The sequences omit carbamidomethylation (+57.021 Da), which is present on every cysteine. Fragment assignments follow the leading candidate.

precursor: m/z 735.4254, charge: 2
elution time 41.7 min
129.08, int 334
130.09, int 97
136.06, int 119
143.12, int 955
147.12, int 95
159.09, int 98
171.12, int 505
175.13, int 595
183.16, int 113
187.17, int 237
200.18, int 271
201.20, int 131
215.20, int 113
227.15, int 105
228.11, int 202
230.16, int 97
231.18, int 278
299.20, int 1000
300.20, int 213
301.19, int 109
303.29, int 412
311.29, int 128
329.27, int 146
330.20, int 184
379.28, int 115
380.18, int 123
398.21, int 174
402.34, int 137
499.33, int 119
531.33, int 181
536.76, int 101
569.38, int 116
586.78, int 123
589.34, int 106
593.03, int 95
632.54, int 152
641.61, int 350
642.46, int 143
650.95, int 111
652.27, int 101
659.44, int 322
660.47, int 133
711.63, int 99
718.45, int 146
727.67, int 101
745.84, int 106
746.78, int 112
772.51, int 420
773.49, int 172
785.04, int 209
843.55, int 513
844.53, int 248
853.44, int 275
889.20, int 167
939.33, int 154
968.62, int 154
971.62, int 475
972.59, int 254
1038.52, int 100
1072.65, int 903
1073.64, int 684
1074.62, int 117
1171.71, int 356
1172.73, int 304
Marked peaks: y1 +R at 175.13 | y2 +K at 303.29 | y3 +V at 402.34 | y4 +E at 531.33 | y5 +Q at 659.44 | y6 +I at 772.51 | y7 +A at 843.55 | y8 +Q at 971.62 | y9 +T at 1072.65 | y10 +V at 1171.71 | b2 +GI at 171.12 | b3 +Q at 299.20 | b4 +V at 398.21 | b5 +T at 499.33 | b4-H2O at 380.18 | a2 at 143.12 | y5 13C at 660.47 | y6 13C at 773.49 | y7 13C at 844.53 | y8 13C at 972.59 | y9 13C at 1073.64 | y10 13C at 1172.73
Proposed sequence: GIQVTQAIQEVKR [99%]
Mods: none
Theoretical neutral mass: 1468.8362 Da
Precursor mass error: +0.0 ppm
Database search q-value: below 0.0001
Source protein: succinate dehydrogenase (sdhB, I7G4J1)
Precursor neutral mass: 1468.836 Da

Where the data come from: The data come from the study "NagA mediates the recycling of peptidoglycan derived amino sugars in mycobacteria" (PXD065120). The analysed material came from Mycolicibacterium smegmatis. For digestion, trypsin was used. Acquired on Orbitrap Fusion. Low-resolution MS/MS; allow 0.5 m/z on fragment masses.